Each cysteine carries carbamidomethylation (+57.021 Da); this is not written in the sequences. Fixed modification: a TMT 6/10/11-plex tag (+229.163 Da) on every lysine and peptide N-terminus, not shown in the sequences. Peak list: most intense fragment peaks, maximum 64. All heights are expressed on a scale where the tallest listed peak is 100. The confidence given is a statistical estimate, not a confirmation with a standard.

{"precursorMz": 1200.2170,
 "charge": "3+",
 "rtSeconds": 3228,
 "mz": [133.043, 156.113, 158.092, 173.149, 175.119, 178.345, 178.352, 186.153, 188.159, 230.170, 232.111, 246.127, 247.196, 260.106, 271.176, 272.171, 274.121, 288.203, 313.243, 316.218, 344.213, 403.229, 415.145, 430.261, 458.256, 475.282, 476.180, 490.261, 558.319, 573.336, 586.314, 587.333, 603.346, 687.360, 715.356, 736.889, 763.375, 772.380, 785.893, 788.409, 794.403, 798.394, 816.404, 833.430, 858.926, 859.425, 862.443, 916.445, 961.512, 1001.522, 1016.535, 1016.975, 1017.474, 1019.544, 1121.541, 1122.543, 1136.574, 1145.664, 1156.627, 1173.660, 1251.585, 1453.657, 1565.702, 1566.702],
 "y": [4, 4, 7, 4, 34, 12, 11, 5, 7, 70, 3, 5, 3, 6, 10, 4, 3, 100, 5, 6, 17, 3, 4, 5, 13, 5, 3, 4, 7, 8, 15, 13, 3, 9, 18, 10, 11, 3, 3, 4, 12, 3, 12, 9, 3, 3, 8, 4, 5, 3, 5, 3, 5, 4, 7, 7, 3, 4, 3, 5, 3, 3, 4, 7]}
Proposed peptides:
  NNQETKPSDDENSDNSNECVVCLSDLR via the M+1 peak (moderate, 80%)
  NNQETKPSDDEN(+0.98)SDNSNECVVCLSDLR (very low, 5%)
A deamidated peptide is hard to tell from a heavier isotope of the unmodified one.
Species: Homo sapiens
Measured neutral mass: 3597.629 Da (M+1 peak)
Explained peaks, assuming the first:
- imm C(cam), 133.043
- y1-NH3, 158.092
- y1, 175.119
- cleaved tag, 230.170
- int CV-CO, 232.111
- int CL-CO, 246.127
- int CV, 260.106
- y2-NH3, 271.176
- int CL, 274.121
- y2, 288.203
- a1, 316.218
- b1, 344.213
- y3, 403.229
- int PSDD, 415.145
- a2, 430.261
- b2, 458.256
- int CLSD, 476.180
- y4, 490.261
- a3, 558.319
- b3, 586.314
- b6^2+, 587.333
- y5, 603.346
- a4, 687.360
- b4, 715.356
- b9^2+, 736.889
- y6, 763.375
- b10-NH3^2+, 785.893
- a5, 788.409
- b10^2+, 794.403
- b5-H2O, 798.394
- b5, 816.404
- b11^2+, 858.926
- b11^2+ iso1, 859.425
- y7, 862.443
- y8, 961.512
- b14^2+, 1016.975
- b14^2+ iso1, 1017.474
- y9, 1121.541
- y9 iso1, 1122.543
- a6, 1145.664
- b6-NH3, 1156.627
- b6, 1173.660
- y13, 1565.702
- y13 iso1, 1566.702

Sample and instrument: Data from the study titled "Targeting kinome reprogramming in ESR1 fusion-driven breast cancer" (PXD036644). The study's record names Homo sapiens and Mus musculus. Conditions of this sample: material: patient-derived xenograft tumor; clinical group: ER-positive breast cancer; fraction: 05. Digestion of the proteins employed trypsin. Instrument: LTQ Orbitrap (fragmentation by HCD).